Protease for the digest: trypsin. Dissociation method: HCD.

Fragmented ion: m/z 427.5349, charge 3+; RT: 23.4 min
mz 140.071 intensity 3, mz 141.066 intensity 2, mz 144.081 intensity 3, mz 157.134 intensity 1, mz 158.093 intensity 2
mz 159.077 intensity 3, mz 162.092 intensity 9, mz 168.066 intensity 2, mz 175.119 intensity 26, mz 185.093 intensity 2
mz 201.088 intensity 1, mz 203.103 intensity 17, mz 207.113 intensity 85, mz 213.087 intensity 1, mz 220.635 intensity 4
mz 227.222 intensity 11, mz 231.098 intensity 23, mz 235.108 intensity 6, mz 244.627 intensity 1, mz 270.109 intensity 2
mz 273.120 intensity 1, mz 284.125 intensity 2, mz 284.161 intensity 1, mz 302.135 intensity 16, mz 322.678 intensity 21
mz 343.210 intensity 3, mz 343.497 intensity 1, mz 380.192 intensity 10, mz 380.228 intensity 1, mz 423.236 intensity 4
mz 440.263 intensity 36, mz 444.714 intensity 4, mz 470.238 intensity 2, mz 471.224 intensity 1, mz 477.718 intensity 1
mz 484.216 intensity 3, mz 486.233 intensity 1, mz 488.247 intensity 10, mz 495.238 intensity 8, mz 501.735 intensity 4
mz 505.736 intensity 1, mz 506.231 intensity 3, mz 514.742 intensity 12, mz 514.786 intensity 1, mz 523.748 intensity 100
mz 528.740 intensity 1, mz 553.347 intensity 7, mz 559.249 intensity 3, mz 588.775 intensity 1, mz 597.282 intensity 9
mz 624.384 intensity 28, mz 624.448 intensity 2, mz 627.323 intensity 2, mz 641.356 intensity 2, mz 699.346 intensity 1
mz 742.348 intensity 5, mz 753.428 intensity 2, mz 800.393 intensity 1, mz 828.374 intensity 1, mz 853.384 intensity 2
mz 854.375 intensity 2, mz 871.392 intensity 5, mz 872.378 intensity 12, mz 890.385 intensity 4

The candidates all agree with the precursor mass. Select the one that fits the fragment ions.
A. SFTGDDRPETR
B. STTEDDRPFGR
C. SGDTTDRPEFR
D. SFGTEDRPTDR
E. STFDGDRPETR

Pick D, SFGTEDRPTDR.

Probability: 99%
Peak labels: 141.066 int GT-H2O, 158.093 y1-NH3, 159.077 int GT, 175.119 y1, 203.103 int TE-CO, 207.113 a2, 213.087 int TE-H2O, 231.098 int TE, 235.108 b2, 244.627 y4^2, 273.120 y2-NH3, 322.678 y5^2, 380.192 y6^2, 444.714 y7^2, 470.238 y4-H2O, 471.224 y4-NH3, 486.233 y8-H2O^2, 488.247 y4, 495.238 y8^2, 514.742 y9-H2O^2, 523.748 y9^2, 588.775 y10-NH3^2, 597.282 y10^2, 627.323 y5-NH3, 742.348 y6-NH3, 871.392 y7-NH3